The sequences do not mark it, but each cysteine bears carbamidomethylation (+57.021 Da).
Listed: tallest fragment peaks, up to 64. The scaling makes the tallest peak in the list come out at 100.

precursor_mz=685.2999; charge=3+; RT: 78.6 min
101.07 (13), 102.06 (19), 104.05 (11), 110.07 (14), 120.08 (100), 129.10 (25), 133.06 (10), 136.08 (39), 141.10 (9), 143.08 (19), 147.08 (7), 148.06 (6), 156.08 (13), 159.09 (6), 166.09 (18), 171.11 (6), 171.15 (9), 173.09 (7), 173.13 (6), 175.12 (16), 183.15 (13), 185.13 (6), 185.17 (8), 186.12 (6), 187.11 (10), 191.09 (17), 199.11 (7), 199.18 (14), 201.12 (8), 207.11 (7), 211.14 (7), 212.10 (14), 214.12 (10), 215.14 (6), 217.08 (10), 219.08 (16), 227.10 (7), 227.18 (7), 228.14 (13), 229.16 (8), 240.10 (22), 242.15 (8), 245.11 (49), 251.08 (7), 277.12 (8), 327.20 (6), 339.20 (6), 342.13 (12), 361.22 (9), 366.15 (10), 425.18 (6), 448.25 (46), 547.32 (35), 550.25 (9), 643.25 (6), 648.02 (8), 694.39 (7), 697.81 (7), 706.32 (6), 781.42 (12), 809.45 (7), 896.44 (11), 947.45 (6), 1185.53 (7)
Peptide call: SMFYNPEDSSDSFVSVSR
Certainty: 0.99
Modified residues: none
Elemental formula: C88H128N22O33S
Theoretical neutral mass: 2052.8735 Da
Precursor error: +2.1 ppm
Intensity explained: 50%
Bonds covered: 11 of 17
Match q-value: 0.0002
Fragment matches:
ion	m/z
immonium E	102.06
immonium M	104.05
immonium F	120.08
immonium Y	136.08
y1	175.12
int VS	187.11
a2	191.09
int PE-CO	199.11
int NP	212.10
b2	219.08
int PE	227.10
int PED	342.13
y3	361.22
b3	366.15
int FYN	425.18
y4	448.25
y5	547.32
b5	643.25
y6	694.39
y13-NH3++	697.81
y13++	706.32
y7	781.42
y8	896.44
y11	1185.53

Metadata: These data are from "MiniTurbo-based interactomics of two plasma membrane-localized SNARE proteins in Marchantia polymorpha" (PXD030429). The sample was prepared from Marchantia polymorpha. For digestion, trypsin was used. Instrument: Q Exactive (fragmentation by HCD).